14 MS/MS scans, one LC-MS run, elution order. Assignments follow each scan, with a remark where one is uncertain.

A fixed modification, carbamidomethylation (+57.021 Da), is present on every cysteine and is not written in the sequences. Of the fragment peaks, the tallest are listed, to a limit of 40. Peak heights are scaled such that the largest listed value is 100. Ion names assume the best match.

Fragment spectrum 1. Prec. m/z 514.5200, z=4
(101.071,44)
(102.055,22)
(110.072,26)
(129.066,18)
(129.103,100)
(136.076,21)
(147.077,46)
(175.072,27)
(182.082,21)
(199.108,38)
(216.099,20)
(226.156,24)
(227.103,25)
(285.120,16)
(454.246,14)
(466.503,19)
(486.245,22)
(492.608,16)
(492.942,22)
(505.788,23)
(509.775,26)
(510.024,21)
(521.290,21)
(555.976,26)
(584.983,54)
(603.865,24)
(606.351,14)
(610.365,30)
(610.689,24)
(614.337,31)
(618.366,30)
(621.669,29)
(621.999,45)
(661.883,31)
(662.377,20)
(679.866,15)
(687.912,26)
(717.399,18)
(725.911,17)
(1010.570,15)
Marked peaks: nothing assigned
Interpretation: no confident match

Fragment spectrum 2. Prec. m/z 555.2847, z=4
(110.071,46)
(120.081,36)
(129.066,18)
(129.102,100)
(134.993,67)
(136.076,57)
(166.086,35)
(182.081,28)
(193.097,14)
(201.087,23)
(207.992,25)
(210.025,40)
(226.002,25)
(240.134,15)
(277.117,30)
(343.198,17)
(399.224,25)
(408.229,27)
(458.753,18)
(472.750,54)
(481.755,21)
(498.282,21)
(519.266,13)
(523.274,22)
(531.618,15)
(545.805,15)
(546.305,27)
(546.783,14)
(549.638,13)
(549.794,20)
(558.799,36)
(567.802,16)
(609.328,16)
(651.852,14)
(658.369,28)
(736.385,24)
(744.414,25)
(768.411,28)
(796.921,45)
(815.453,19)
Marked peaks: 110.071 is imm(H); 136.076 is imm(Y); 182.081 is y1; 399.224 is internal PVTT; 558.799 is b11-H2O(2+); 567.802 is b11(2+); 609.328 is y5; 651.852 is b13-H2O(2+); 736.385 is b7
Interpretation: GRQGTVHPVTTVSSSDVEKAY
Estimated probability: 60%

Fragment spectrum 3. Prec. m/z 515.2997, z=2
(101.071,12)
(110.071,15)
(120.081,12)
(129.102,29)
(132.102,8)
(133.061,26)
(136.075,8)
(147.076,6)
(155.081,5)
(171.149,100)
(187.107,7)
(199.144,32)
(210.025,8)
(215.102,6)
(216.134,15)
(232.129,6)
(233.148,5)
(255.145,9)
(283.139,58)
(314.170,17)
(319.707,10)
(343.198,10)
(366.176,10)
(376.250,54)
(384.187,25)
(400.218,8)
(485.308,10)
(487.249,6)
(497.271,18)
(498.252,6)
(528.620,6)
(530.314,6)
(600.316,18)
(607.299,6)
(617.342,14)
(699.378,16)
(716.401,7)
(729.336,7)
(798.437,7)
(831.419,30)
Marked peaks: nothing assigned
Interpretation: unknown

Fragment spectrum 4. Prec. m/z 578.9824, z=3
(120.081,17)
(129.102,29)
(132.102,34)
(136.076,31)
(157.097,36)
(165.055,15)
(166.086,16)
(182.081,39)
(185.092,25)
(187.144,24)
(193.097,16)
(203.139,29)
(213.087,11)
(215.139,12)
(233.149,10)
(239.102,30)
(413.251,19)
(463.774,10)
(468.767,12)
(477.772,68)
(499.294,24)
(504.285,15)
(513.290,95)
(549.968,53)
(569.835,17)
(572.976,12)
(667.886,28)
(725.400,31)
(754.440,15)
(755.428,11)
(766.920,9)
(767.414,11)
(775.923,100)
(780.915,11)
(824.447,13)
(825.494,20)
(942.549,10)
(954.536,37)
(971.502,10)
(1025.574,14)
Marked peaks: 132.102 is y1; 157.097 is a2; 185.092 is b2; 215.139 is y2-H2O; 233.149 is y2; 549.968 is y15(3+); 572.976 is prec-H2O(3+); 667.886 is y12(2+); 725.400 is y13(2+); 766.920 is y14-H2O(2+); 767.414 is y14-NH3(2+); 775.923 is y14(2+); 824.447 is y15(2+)
Interpretation: SPTDNLPRGSRAHITL
Estimated probability: 90%
Cleavages seen: 6 of 15
Species: Homo sapiens
Order not fixed by the main ion series: N5-I14

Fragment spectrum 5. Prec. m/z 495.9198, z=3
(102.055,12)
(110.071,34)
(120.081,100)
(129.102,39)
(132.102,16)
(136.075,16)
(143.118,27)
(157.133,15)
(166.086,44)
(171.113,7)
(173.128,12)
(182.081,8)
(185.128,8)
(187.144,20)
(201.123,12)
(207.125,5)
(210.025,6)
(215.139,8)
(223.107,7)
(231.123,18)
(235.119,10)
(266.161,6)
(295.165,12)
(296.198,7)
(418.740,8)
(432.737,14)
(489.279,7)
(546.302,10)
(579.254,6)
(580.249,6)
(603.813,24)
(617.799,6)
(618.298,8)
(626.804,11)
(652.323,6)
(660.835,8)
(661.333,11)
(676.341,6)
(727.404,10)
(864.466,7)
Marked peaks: nothing assigned
Interpretation: unassigned

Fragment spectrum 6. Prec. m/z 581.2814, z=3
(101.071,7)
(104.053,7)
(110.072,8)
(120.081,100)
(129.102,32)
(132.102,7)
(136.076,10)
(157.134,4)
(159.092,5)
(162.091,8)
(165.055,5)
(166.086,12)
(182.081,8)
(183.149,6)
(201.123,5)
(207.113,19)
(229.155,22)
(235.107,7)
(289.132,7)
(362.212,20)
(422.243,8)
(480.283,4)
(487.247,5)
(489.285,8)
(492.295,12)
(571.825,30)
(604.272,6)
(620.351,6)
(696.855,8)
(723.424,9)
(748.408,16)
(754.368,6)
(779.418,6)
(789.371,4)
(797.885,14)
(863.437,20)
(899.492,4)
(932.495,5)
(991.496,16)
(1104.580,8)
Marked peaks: nothing assigned
Interpretation: no peptide assigned

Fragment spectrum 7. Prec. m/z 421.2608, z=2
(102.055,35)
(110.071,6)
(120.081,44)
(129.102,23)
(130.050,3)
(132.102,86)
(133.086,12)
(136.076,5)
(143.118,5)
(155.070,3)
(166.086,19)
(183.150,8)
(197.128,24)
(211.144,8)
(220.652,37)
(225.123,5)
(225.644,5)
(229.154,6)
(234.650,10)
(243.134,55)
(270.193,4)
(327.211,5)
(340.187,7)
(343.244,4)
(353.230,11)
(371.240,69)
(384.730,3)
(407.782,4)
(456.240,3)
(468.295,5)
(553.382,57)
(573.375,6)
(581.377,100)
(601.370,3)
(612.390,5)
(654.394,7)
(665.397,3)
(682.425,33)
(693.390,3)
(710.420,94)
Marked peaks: 102.055 is imm(E); 132.102 is y1; 183.150 is internal PL-CO; 211.144 is internal PL; 225.644 is b4-H2O(2+); 234.650 is b4(2+); 243.134 is y2-H2O; 270.193 is b2; 340.187 is internal PLE; 343.244 is a3; 353.230 is b3-H2O; 371.240 is b3; 468.295 is b4; 553.382 is a5; 581.377 is b5; 682.425 is a6; 693.390 is b6-NH3; 710.420 is b6
Interpretation: RLTPLEL
Estimated probability: 80%
Other contenders: LRTPLEI (10%)
More than one sequence is compatible with the scan.

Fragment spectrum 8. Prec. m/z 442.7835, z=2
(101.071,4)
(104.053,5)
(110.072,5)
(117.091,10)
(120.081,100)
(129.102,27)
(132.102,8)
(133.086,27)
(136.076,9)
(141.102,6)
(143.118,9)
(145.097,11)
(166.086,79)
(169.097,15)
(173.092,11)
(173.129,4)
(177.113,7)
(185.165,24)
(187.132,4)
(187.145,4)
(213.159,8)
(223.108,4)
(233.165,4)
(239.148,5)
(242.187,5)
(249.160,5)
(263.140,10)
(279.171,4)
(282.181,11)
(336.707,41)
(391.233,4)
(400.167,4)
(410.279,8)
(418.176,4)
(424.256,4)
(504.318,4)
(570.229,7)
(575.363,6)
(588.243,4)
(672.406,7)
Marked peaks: 120.081 is imm(F); 141.102 is internal PA-CO; 166.086 is y1; 169.097 is internal PA; 185.165 is a2; 213.159 is b2; 242.187 is internal IK; 263.140 is y2; 282.181 is internal PAI; 336.707 is y6(2+); 391.233 is y3; 410.279 is internal PAIK; 504.318 is y4; 575.363 is y5; 672.406 is y6
Interpretation: IVPAIKPF
Estimated probability: 98%
Cleavages seen: 6 of 7
Species: Homo sapiens
Order not fixed by the main ion series: I1-V2

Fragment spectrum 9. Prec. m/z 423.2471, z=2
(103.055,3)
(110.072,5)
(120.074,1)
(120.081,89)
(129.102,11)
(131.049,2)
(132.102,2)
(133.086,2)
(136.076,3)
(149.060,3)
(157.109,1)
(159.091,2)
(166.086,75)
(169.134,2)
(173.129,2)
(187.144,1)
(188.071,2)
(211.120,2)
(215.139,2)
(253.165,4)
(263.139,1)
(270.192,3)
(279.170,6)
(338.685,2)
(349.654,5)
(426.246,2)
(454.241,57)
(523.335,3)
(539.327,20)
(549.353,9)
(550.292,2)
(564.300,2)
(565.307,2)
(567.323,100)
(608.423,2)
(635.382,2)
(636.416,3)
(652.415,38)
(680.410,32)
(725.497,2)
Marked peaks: 120.081 is imm(F); 166.086 is y1; 211.120 is b2-NH3; 279.170 is y2; 426.246 is a4; 454.241 is b4; 539.327 is a5; 567.323 is b5; 652.415 is a6; 680.410 is b6
Interpretation: RAPELLF
Estimated probability: 35%
Other contenders: RAPELIF (35%)
The sequence fits with Ile and with Leu.

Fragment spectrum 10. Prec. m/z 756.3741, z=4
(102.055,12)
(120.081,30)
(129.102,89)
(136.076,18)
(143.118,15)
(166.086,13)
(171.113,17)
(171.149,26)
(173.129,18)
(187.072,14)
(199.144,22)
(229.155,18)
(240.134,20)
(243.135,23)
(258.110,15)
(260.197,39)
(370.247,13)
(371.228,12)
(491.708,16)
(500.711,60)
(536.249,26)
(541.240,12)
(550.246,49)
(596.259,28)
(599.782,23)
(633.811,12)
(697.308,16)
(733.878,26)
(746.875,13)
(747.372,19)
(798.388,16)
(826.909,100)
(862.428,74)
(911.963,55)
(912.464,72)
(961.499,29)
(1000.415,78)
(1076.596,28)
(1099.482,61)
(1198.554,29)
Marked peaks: nothing assigned
Interpretation: unknown

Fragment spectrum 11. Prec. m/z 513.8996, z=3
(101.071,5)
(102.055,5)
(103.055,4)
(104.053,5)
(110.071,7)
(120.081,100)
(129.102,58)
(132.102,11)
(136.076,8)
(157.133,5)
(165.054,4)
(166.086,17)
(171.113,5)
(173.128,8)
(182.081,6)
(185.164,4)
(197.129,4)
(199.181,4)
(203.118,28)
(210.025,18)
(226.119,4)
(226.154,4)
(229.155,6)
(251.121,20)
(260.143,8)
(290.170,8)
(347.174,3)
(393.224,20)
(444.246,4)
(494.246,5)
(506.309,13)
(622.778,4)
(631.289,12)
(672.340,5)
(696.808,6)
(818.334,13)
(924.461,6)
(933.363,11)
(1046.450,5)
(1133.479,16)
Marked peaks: nothing assigned
Interpretation: no peptide assigned

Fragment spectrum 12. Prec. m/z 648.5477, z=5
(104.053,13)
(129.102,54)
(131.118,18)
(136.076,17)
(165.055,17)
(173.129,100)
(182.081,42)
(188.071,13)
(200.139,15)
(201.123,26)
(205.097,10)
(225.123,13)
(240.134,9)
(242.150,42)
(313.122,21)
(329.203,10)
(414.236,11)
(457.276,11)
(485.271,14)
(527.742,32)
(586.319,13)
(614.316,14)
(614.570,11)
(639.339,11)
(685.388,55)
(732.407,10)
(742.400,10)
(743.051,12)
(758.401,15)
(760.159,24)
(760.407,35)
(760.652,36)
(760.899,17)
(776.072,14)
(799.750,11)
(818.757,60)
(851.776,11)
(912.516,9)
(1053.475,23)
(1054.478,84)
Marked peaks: nothing assigned
Interpretation: no confident match

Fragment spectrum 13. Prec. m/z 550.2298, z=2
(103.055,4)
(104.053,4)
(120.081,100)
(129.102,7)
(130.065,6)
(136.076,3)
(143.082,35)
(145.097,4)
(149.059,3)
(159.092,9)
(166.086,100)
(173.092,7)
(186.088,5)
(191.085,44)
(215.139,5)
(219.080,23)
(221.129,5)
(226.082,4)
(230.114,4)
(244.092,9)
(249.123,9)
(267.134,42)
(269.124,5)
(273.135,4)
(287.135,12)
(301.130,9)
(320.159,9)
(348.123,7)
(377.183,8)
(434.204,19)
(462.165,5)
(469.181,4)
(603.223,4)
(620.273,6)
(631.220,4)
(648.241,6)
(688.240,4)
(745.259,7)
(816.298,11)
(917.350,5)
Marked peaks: 104.053 is imm(M); 120.081 is imm(F); 145.097 is internal AT-CO; 159.092 is imm(W); 166.086 is y1; 173.092 is internal AT; 186.088 is internal GGA; 191.085 is a2; 219.080 is b2; 226.082 is internal EN-H2O; 230.114 is internal GAT; 244.092 is internal EN; 249.123 is y2-H2O; 267.134 is y2; 273.135 is internal NW-CO; 287.135 is internal GGAT; 301.130 is internal NW; 320.159 is y3-H2O; 348.123 is b3; 377.183 is y4-H2O; 434.204 is y5-H2O; 462.165 is b4; 631.220 is b5-NH3; 648.241 is b5; 688.240 is b6-NH3; 745.259 is b7-NH3; 816.298 is b8-NH3; 917.350 is b9-NH3
Interpretation: SMENWGGATF
Estimated probability: 95%
Cleavages seen: 6 of 9
Species: Homo sapiens
Order not fixed by the main ion series: S1-M2, G6-A8

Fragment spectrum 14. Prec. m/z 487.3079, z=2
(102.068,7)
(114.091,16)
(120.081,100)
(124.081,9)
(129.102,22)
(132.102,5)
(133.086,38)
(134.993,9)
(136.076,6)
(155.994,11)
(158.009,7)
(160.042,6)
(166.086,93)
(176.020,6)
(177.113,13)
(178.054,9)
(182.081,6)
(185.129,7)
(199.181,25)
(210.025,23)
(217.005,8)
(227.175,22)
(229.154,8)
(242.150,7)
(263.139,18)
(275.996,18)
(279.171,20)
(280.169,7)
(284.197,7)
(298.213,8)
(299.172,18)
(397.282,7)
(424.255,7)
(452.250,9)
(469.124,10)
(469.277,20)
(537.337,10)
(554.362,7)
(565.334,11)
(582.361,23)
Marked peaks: 120.081 is imm(F); 166.086 is y1; 185.129 is internal AI; 199.181 is internal IL-CO; 227.175 is internal IL; 279.171 is y2; 284.197 is internal VAI; 298.213 is internal AIL; 299.172 is b3; 397.282 is internal VAIL; 452.250 is b5-NH3; 469.277 is b5; 565.334 is b6-NH3; 582.361 is b6
Interpretation: LGQVAILLF
Estimated probability: 90%
Cleavages seen: 5 of 8
Order not fixed by the main ion series: L1-Q3, V4-A5

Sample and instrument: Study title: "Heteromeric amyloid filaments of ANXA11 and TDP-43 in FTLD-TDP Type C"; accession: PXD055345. The material is from Homo sapiens. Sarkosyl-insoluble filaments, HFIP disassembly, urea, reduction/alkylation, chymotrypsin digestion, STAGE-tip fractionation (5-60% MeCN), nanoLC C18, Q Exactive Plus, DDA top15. Experimental condition: material: prefrontal cortex, sarkosyl-insoluble filament extract; clinical group: FTLD-TDP type C; extract: sarkosyl-insoluble, chymotrypsin digest; fraction: 3. Digestion protease: chymotrypsin. Setup: Q Exactive Plus, HCD.